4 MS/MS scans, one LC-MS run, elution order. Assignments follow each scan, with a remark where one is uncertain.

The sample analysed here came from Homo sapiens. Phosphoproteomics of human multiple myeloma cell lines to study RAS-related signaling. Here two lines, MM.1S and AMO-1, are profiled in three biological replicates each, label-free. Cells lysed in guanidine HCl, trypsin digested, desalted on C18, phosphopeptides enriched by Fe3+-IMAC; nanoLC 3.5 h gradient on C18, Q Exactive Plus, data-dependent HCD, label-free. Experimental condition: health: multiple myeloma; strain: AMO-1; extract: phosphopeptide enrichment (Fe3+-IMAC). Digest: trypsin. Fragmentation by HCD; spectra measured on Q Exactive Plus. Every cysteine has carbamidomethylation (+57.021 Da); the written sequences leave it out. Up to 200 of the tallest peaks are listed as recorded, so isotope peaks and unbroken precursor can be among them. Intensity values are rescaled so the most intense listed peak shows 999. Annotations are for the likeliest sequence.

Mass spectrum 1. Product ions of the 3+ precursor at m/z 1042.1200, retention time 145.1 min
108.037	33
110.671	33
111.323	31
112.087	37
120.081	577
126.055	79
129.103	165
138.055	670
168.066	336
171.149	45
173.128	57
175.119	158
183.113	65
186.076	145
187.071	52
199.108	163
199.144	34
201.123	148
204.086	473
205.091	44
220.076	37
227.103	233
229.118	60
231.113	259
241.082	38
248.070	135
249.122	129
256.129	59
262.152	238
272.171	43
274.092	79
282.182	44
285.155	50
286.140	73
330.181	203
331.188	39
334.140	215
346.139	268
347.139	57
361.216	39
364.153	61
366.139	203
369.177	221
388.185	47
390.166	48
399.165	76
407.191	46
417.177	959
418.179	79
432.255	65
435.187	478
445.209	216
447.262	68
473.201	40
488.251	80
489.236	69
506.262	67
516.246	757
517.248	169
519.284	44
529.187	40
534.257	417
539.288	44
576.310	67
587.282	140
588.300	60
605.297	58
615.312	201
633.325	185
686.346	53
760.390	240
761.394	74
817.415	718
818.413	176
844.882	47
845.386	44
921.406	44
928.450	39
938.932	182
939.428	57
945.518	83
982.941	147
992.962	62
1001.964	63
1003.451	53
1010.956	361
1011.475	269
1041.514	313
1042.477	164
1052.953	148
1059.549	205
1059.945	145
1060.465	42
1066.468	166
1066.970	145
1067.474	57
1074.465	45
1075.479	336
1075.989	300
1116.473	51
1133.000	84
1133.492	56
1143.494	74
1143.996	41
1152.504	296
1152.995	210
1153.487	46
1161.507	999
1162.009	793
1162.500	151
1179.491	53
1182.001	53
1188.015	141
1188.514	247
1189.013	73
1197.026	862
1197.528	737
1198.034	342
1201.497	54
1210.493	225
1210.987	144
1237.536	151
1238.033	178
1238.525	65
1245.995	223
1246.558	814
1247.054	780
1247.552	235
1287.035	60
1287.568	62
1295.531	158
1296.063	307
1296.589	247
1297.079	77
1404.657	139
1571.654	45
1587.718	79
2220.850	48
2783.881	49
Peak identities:
mz,ion
175.119,y1 +R
262.152,y2 +S
361.216,y3 +V
432.255,y4 +A
519.284,y5 +S
576.310,y6 +G
760.390,y8 +PS
817.415,y9 +G
945.518,y10 +K
1059.549,y11 +N
1404.657,y14 +SEE
1571.654,y15 +S[Phospho]
1059.945,y22^2
1182.001,y24^2 +DE
1210.493,y25^2 +G
1245.995,y26^2 +A
1295.531,y27^2 +V
187.071,b2 +AD
334.140,b3 +F
435.187,b4 +T
534.257,b5 +V
633.325,b6 +V
1587.718,y17-H3PO4
844.882,y18-H3PO4^2
938.932,y20-H3PO4^2
1010.956,y22-H3PO4^2
1075.479,y23-H3PO4^2
1133.000,y24-H3PO4^2
1161.507,y25-H3PO4^2
1201.497,y25-H2O^2
1197.026,y26-H3PO4^2
1246.558,y27-H3PO4^2
1287.035,y27-NH3^2
417.177,b4-H2O
516.246,b5-H2O
615.312,b6-H2O
686.346,b7-H2O
407.191,a4
506.262,a5
171.149,internal VV-CO
173.128,internal TV-CO
183.113,internal TV-H2O
199.144,internal VV
201.123,internal TV
231.113,internal FT-H2O
249.122,internal FT
447.262,internal FTVV
112.087,immonium R-NH3
120.081,immonium F
418.179,b4-H2O+i
517.248,b5-H2O+i
761.394,y8+i
818.413,y9+i
845.386,y18-H3PO4^2+i
939.428,y20-H3PO4^2+i
1075.989,y23-H3PO4^2+i
1133.492,y24-H3PO4^2+i
1162.009,y25-H3PO4^2+i
1197.528,y26-H3PO4^2+i
1198.034,y26-H3PO4^2+2i
1210.987,y25^2+i
1247.054,y27-H3PO4^2+i
1247.552,y27-H3PO4^2+2i
Ranking: {"ADFTVVAGDEGSSTTGGS[Phospho]SEENKGPSGSAVSR selected as M+1": 0.75, "ADFTVVAGDEGSSTTGGSS[Phospho]EENKGPSGSAVSR selected as M+1": 0.15, "ADFTVVAGDEGSSTT[Phospho]GGSSEENKGPSGSAVSR selected as M+1": 0.05}
Species: Homo sapiens

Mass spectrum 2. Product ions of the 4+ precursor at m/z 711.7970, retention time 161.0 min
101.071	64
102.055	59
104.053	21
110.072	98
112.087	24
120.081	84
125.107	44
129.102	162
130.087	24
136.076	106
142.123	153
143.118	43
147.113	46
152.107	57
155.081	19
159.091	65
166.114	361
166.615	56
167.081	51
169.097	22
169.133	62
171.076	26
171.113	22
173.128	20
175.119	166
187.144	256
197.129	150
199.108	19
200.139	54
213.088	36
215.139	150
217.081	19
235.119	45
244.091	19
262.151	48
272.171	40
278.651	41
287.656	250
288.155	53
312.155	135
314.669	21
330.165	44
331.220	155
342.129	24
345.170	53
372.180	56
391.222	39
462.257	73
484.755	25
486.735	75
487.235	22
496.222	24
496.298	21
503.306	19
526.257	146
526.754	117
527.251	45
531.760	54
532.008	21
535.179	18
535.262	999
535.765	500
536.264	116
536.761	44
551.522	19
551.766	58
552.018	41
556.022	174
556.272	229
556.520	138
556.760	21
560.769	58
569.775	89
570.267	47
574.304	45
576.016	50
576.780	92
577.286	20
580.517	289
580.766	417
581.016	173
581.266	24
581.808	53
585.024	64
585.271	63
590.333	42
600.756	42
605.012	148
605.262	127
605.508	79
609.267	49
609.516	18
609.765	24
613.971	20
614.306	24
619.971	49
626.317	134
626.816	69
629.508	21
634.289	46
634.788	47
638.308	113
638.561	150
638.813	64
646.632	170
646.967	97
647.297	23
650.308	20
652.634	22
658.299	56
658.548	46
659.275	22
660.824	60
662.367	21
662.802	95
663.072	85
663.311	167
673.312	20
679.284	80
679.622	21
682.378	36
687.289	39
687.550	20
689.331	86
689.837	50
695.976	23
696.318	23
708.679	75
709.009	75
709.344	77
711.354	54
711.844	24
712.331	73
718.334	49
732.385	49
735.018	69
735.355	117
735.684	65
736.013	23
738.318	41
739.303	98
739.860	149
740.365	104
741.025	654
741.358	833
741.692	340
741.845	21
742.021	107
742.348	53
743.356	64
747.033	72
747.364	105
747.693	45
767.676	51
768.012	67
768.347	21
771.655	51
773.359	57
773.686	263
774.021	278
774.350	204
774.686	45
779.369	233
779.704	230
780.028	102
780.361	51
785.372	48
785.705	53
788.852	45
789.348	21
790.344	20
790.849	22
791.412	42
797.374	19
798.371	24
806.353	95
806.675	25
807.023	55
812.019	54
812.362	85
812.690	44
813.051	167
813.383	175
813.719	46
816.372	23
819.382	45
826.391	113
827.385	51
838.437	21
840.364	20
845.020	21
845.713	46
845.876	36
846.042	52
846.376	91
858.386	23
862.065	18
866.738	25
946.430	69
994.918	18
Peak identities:
mz,ion
175.119,y1 +R
331.220,y2 +R
166.114,y2^2
574.304,y4 +QD
287.656,y4^2
689.331,y5 +D
345.170,y5^2
486.735,y7^2 +PW
535.262,y8^2 +P
629.508,y20^4
215.139,b2 +LT
330.165,b3 +D
791.412,b7
278.651,y4-H2O^2
858.386,y6-NH3
526.257,y8-H2O^2
569.775,y9-H3PO4^2
626.317,y10-H3PO4^2
738.318,y12-H3PO4^2
788.852,y13-H3PO4^2
197.129,b2-H2O
312.155,b3-H2O
187.144,a2
391.222,internal PHR
462.257,internal PHRA
496.222,internal PPWD
739.303,internal PPWDQD
101.071,immonium Q
110.072,immonium H
112.087,immonium R-NH3
159.091,immonium W
166.615,y2^2+i
288.155,y4^2+i
487.235,y7^2+i
526.754,y8-H2O^2+i
527.251,y8-H2O^2+2i
535.765,y8^2+i
536.264,y8^2+2i
536.761,y8^2+3i
626.816,y10-H3PO4^2+i
789.348,y13-H3PO4^2+i
Ranking: {"LTDPHRAPS[Phospho]DTGS[Phospho]LS[Phospho]PPWDQDRR": 0.80, "LTDPHRAPS[Phospho]DT[Phospho]GSLS[Phospho]PPWDQDRR": 0.10, "LTDPHRAPSDT[Phospho]GS[Phospho]LS[Phospho]PPWDQDRR": 0.05}
Species: Homo sapiens

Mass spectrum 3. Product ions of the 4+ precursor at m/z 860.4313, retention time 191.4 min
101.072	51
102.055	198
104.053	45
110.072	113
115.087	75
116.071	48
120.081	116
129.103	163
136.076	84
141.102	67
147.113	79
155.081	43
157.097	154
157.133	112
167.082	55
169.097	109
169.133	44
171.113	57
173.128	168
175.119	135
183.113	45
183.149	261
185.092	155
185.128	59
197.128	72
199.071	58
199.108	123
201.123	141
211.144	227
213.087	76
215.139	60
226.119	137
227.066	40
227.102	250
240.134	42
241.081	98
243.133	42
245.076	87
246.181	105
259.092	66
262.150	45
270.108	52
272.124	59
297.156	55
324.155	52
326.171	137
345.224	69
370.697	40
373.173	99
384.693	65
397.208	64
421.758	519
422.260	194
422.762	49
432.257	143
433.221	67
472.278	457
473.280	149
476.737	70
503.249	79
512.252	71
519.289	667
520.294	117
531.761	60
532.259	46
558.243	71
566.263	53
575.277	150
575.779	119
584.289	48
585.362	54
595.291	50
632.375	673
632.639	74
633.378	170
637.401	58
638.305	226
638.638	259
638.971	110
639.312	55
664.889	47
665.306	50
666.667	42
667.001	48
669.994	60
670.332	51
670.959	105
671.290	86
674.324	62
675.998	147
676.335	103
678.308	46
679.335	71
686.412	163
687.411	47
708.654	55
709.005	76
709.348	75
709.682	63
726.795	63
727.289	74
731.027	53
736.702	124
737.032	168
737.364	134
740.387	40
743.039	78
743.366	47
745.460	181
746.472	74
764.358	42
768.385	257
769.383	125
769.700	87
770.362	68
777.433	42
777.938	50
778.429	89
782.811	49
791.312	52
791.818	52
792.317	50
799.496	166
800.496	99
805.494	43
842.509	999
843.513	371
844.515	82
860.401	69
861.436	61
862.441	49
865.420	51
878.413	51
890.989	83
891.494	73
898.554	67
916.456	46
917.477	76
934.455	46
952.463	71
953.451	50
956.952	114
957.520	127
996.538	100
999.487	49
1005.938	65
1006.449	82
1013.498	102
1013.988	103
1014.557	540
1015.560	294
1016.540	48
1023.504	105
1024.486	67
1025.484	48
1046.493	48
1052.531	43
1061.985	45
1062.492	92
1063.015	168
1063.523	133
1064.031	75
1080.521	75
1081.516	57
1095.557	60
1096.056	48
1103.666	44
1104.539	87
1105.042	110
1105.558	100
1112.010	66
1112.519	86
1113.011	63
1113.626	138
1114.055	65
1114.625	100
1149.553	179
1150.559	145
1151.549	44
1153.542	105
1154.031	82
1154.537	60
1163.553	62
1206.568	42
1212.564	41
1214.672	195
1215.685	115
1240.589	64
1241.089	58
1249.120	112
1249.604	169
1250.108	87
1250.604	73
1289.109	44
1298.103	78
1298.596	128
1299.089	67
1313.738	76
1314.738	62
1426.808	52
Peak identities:
mz,ion
175.119,y1 +R
345.224,y3 +GL
432.257,y4 +S
519.289,y5 +S
632.375,y6 +L
745.460,y7 +L
842.509,y8 +P
421.758,y8^2
957.520,y9 +D
1014.557,y10 +G
1113.626,y11 +V
1214.672,y12 +T
1313.738,y13 +V
1426.808,y14 +I
778.429,y15^2 +E
996.538,y19^2
185.092,b2 +SP
558.243,b5 +GCR
768.385,b7 +PL
384.693,b7^2
865.420,b8 +P
433.221,b8^2
952.463,b9 +S
476.737,b9^2
1023.504,b10 +A
512.252,b10^2
1080.521,b11 +G
1005.938,b19^2
670.959,b19^3
1062.492,b20^2 +I
708.654,b20^3
1112.010,b21^2 +V
1240.589,b24^2 +TVG
1298.103,b25^2 +D
167.082,b2-H2O
934.455,b9-H2O
503.249,b10-H2O^2
531.761,b11-H2O^2
1149.553,b12-H3PO4
575.277,b12-H3PO4^2
674.324,b14-H3PO4^2
956.952,b19-H3PO4^2
1013.498,b20-H3PO4^2
1063.015,b21-H3PO4^2
1153.542,b22-H2O^2
1249.120,b25-H3PO4^2
1289.109,b25-H2O^2
157.097,a2
740.387,a7
1052.531,a11
155.081,internal PG
171.113,internal GL
173.128,internal VT-CO
183.113,internal VT-H2O
183.149,internal PL-CO
199.108,internal PT
201.123,internal VT
211.144,internal PL
213.087,internal DP
215.139,internal EI-CO
243.133,internal EI
270.108,internal GDP
272.124,internal VGD
326.171,internal DPL
373.173,internal TVGD
397.208,internal PTPT
102.055,immonium E
110.072,immonium H
422.260,y8^2+i
422.762,y8^2+2i
520.294,y5+i
532.259,b11-H2O^2+i
575.779,b12-H3PO4^2+i
633.378,y6+i
671.290,b19^3+i
769.383,b7+i
843.513,y8+i
844.515,y8+2i
1015.560,y10+i
1063.523,b21-H3PO4^2+i
1064.031,b21-H3PO4^2+2i
1081.516,b11+i
1112.519,b21^2+i
1113.011,b21^2+2i
1114.625,y11+i
1150.559,b12-H3PO4+i
1215.685,y12+i
1241.089,b24^2+i
1298.596,b25^2+i
1299.089,b25^2+2i
1314.738,y13+i
Ranking: {"SPGCRPLPSAGS[Phospho]PTPTTHEIVTVGDPLLSSGLR selected as M+2": 0.95}
Monoisotopic mass: 3435.6858 Da; Species: Homo sapiens

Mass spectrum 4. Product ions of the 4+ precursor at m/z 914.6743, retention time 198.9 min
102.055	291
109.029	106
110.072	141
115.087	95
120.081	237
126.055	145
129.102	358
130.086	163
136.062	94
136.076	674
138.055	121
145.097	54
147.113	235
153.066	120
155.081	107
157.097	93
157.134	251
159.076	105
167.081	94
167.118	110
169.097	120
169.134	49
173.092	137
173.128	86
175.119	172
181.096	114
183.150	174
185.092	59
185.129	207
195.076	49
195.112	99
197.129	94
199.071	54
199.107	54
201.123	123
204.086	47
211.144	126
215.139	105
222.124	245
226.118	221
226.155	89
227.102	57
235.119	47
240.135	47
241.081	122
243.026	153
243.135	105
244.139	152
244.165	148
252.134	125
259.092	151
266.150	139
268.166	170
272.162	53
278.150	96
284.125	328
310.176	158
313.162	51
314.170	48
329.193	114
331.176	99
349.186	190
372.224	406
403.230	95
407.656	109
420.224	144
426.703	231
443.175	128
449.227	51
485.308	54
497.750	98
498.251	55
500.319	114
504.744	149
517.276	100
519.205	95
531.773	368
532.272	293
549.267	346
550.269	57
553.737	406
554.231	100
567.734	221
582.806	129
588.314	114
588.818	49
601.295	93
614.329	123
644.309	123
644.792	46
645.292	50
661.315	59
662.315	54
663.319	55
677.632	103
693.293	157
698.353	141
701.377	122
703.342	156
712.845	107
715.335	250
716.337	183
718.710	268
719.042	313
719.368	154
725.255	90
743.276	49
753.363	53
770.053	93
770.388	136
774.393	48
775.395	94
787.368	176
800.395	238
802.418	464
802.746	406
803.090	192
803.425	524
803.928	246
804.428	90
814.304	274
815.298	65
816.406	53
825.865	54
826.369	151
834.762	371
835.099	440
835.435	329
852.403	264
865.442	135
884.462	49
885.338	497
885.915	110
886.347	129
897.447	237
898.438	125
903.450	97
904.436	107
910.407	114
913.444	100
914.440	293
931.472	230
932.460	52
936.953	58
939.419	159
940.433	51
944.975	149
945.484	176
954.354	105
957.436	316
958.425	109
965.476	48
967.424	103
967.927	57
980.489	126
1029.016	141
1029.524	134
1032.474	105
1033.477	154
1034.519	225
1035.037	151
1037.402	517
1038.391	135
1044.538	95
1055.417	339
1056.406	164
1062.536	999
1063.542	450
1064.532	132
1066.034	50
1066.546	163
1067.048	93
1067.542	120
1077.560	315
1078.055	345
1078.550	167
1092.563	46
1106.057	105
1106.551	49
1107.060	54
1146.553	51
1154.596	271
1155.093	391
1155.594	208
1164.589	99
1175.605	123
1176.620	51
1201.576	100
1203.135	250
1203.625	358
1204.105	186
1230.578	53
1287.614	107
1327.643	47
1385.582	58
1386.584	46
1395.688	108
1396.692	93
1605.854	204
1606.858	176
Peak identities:
mz,ion
147.113,y1 +K
310.176,y2 +Y
601.295,y4 +YQ
715.335,y6 +GG
852.403,y7 +H
426.703,y7^2
965.476,y8 +L
1062.536,y9 +P
531.773,y9^2
1175.605,y10 +L
588.314,y10^2
1395.688,y12 +GY
698.353,y12^2
1605.854,y14 +PL
803.425,y14^2
944.975,y17^2 +PAD
980.489,y18^2 +A
1029.016,y19^2 +P
1077.560,y20^2 +P
718.710,y20^3
1106.057,y21^2 +G
1154.596,y22^2 +P
770.053,y22^3
1203.135,y23^2 +P
802.418,y23^3
834.762,y24^3 +P
244.139,b2 +RS
331.176,b3 +S
743.276,b7
814.304,b8 +A
407.656,b8^2
885.338,b9 +A
443.175,b9^2
129.102,y1-H2O
130.086,y1-NH3
420.224,y3-H2O
313.162,b3-H2O
645.292,b7-H3PO4
725.255,b7-H2O
787.368,b9-H3PO4
954.354,b10-H2O
1055.417,b11-H3PO4
155.081,internal PG
159.076,internal AS
167.118,internal PP-CO
169.097,internal PA
183.150,internal PL-CO
195.112,internal PP
211.144,internal PL
240.135,internal APA
252.134,internal PPG
266.150,internal PPA
268.166,internal PLG
284.125,internal PAD
349.186,internal PPPG
517.276,internal PPGPPA
549.267,internal PPAPAD
110.072,immonium H
136.076,immonium Y
532.272,y9^2+i
550.269,internal PPAPAD+i
588.818,y10^2+i
716.337,y6+i
719.042,y20^3+i
770.388,y22^3+i
802.746,y23^3+i
803.928,y14^2+i
804.428,y14^2+2i
835.099,y24^3+i
835.435,y24^3+2i
886.347,b9+i
945.484,y17^2+i
1029.524,y19^2+i
1063.542,y9+i
1078.055,y20^2+i
1078.550,y20^2+2i
1106.551,y21^2+i
1107.060,y21^2+2i
1155.093,y22^2+i
1155.594,y22^2+2i
1396.692,y12+i
1606.858,y14+i
Ranking: {"RSSSSS[Phospho]AAAST[Phospho]PPPGPPAPADPLGYLPLHGGYQYK selected as M+1": 0.20, "RSSSS[Phospho]SAAAST[Phospho]PPPGPPAPADPLGYLPLHGGYQYK selected as M+1": 0.20, "RSSS[Phospho]SSAAAST[Phospho]PPPGPPAPADPLGYLPLHGGYQYK selected as M+1": 0.15, "RSS[Phospho]SSSAAAST[Phospho]PPPGPPAPADPLGYLPLHGGYQYK selected as M+1": 0.15}